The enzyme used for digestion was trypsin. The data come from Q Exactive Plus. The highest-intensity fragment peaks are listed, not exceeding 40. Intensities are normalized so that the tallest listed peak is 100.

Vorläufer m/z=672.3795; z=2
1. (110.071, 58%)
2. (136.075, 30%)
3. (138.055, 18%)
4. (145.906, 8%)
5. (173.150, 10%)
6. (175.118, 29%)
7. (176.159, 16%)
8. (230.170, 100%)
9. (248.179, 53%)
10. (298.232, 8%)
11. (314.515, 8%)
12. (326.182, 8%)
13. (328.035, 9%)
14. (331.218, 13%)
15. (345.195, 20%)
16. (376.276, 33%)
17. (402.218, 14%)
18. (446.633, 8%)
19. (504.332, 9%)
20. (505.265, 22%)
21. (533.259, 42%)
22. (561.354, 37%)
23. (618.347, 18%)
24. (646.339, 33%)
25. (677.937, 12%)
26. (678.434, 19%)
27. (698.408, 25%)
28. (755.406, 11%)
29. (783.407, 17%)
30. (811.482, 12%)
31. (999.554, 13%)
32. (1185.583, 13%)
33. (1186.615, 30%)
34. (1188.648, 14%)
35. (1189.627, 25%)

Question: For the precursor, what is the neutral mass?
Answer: Result 1342.744 Da; calc: (m/z − 1.00728) × 2.

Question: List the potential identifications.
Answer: [TMT6plex]-N[Deamidated]GMLHGQK[TMT6plex] [firm, 99%]

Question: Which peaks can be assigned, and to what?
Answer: 376.276: y1, 504.332: y2, 561.354: y3, 698.408: y4, 999.554: y7, 345.195: b1, 402.218: b2, 533.259: b3, 646.339: b4, 783.407: b5, 505.265: a3, 618.347: a4, 755.406: a5, 110.071: immonium H, 230.170: whole tag

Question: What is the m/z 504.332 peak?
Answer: For m/z 504.332, the assignment is y2: the last 2 residues (QK), charge 1+.